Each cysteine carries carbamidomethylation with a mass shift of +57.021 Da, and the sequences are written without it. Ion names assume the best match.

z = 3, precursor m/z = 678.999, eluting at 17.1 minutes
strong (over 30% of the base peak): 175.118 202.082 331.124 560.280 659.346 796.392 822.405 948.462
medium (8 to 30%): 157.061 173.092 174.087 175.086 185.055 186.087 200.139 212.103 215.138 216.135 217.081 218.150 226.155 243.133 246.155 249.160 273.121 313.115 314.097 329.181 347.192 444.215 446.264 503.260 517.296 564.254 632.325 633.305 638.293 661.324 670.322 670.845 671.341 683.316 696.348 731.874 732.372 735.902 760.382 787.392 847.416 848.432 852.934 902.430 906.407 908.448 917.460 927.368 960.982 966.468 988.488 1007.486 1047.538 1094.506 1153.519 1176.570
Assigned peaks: y(2) +AK at 218.150 | y(3) +E at 347.192 | y(4) +V at 446.264 | y(5) +A at 517.296 | y(6) +D at 632.325 | y(7) +Q at 760.382 | y(8) +S at 847.416 | y(9) +T at 948.462 | y(10) +V at 1047.538 | y(11) +E at 1176.570 | y(13)²⁺ +SK at 696.348 | y(14)²⁺ +A at 731.874 | y(15)²⁺ +E at 796.392 | y(16)²⁺ +L at 852.934 | y(17)²⁺ +E at 917.460 | y(18)²⁺ +S at 960.982 | b(2) +NS at 202.082 | b(3) +E at 331.124 | y(2)-H2O at 200.139 | y(3)-H2O at 329.181 | y(15)-H2O²⁺ at 787.392 | y(17)-H2O²⁺ at 908.448 | b(2)-NH3 at 185.055 | b(3)-H2O at 313.115 | b(3)-NH3 at 314.097 | a(2) at 174.087 | internal-EL-CO at 215.138 | internal-SK at 216.135 | internal-SE at 217.081 | internal-EL at 243.133 | y(14)²⁺ 13C at 732.372
Candidate: NSELEASKEVTSQDAVEAK 99%
Chemical formula: C83H139N23O36
Matched intensity: 51%
Cleavages seen: 16 of 18
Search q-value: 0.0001
Precursor neutral mass: 2033.975 Da
Order taken from the database: S7-K8, A18-K19

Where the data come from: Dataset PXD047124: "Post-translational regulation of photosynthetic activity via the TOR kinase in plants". The sample comes from Nicotiana benthamiana. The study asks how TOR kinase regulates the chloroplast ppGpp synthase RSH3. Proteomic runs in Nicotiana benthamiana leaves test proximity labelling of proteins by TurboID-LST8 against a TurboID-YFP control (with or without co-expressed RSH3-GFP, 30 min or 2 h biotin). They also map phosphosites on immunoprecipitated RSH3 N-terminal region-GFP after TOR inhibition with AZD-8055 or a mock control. The sample: material: leaf; treatment: biotin labelling; extract: streptavidin enrichment of biotinylated proteins. For digestion, trypsin was used. The instrument in this experiment was Q Exactive; ions were fragmented by HCD.